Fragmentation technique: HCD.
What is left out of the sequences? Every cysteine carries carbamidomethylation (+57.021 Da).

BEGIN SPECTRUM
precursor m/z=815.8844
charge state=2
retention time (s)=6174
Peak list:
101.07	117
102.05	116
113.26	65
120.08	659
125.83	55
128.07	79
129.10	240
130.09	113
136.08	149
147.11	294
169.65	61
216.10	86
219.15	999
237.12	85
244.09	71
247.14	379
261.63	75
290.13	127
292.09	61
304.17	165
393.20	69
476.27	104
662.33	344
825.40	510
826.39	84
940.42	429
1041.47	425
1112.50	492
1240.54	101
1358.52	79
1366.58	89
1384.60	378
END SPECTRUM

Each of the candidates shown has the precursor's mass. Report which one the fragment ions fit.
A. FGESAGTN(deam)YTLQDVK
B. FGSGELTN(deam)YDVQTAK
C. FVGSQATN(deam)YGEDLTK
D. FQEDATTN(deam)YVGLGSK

Option C: FVGSQATN(deam)YGEDLTK. Matched ions (b and y): 1 for A, 1 for B, 10 for C and 1 for D.

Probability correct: 0.99
Interpreted peaks: immonium Q = 101.07, immonium E = 102.05, immonium F = 120.08, y1-18 = 129.10, y1-17 = 130.09, immonium Y = 136.08, y1 = 147.11, SQ internal = 216.10, a2 = 219.15, b2 = 247.14, b3 = 304.17, y4 = 476.27, y6 = 662.33, y7 = 825.40, y8 = 940.42, y9 = 1041.47, y10 = 1112.50, b13-17 = 1366.58, y13 = 1384.60